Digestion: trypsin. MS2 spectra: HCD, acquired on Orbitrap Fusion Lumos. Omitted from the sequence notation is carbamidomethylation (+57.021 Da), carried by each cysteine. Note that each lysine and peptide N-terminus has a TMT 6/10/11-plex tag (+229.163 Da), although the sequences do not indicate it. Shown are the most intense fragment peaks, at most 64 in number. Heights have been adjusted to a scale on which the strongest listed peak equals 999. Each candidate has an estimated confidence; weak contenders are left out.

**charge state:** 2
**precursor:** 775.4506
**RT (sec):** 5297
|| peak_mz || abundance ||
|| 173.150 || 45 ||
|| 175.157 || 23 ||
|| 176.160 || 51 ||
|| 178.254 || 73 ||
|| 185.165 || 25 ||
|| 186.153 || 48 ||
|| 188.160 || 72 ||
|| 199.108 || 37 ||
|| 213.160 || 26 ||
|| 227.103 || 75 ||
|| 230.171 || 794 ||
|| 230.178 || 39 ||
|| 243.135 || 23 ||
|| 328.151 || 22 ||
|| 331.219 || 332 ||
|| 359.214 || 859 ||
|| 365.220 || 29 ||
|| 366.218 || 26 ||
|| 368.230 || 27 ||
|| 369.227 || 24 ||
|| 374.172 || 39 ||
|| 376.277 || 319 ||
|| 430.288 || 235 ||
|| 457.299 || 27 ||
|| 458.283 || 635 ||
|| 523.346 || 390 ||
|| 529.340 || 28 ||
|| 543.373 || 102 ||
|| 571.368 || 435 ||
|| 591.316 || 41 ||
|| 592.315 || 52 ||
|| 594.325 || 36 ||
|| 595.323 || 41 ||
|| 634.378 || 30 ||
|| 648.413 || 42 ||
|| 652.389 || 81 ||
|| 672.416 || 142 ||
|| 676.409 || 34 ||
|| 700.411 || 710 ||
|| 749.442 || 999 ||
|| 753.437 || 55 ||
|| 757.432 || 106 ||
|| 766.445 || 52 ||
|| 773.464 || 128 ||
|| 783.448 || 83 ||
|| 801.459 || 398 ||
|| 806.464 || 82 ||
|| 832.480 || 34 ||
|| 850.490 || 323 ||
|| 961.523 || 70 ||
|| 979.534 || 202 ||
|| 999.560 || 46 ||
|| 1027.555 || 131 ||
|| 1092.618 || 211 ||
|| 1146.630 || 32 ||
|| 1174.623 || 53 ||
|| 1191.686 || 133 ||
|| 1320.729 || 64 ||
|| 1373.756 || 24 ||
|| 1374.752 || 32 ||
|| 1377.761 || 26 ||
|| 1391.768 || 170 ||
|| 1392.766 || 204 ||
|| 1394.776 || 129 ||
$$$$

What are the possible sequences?
EVLETPEFK
Confidence: almost certain, 99%

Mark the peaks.
749.442	y4
359.214	b1
230.171	intact tag
700.411	b4
458.283	b2
571.368	b3
801.459	b5
523.346	y2
331.219	a1
850.490	y5
376.277	y1
430.288	a2
1092.618	y7
979.534	y6
672.416	a4
1191.686	y8
1027.555	b7
773.464	a5
543.373	a3
783.448	b5-H2O
652.389	y3
227.103	int PE
961.523	y6-H2O
1174.623	b8
766.445	precursor-H2O²⁺
999.560	a7
374.172	int PEF
199.108	int TP
832.480	y5-H2O
1146.630	a8
634.378	y3-H2O
366.218	y4-H2O²⁺
213.160	int VL
185.165	int VL-CO
243.135	int LE
328.151	int ETP

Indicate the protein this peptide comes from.
Cell divisionFtsK/SpoIIIE (Dhaf_2954, B8FYQ4), residues 504 to 512.